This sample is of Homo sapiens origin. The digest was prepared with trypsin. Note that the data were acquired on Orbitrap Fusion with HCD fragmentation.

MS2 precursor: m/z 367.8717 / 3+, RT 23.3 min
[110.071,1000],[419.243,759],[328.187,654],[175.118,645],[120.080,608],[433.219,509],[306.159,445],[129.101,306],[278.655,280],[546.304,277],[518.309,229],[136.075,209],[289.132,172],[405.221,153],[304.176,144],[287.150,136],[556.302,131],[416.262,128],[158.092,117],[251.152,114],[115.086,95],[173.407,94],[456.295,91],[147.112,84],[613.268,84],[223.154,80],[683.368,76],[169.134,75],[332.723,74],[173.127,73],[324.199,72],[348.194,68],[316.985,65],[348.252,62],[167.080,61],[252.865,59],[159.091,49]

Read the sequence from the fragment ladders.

The precursor is at m/z 367.8717, its charge is 3+, and its neutral mass is 1100.593 Da.

y series, read from the C-terminus, starting from water plus a proton (19.018):
y1 175.118: +156.100 = R
y2 306.159: +131.041 = M
y3 419.243: +113.084 = L/I
y4 556.302: +137.059 = H
The last y ion falls 545.30 short of MH+, which corresponds to an unread stretch

In the b series, reading runs from the N-terminus and begins at a proton (1.007):
b2 304.176: +303.169 = a mass that would fit F + R
b3 433.219: +129.043 = E
b4 546.304: +113.085 = L/I
b5 683.368: +137.064 = H
Step from the final b ion to the whole peptide (MH+ - H2O): 400.22 = an unread stretch

Reading, N- to C-terminus: {303.169}ELHLMR (unresolved stretches are given as masses). Mass does not tell L from I, so L stands for either.

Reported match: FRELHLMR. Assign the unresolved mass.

- FR: calculated 303.170, observed 303.169
Total: 1100.591 Da calculated, 1100.593 Da from the precursor.

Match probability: 0.99
Peak labels: H immonium = 110.071; y3 = 419.243; y1 = 175.118; F immonium = 120.080; b3 = 433.219; y2 = 306.159; y4^2+ = 278.655; b4 = 546.304; a4 = 518.309; y2-NH3 = 289.132; a3 = 405.221; b2 = 304.176; b2-NH3 = 287.150; y4 = 556.302; y1-NH3 = 158.092; int(LH) = 251.152; int(LH-CO) = 223.154; b5 = 683.368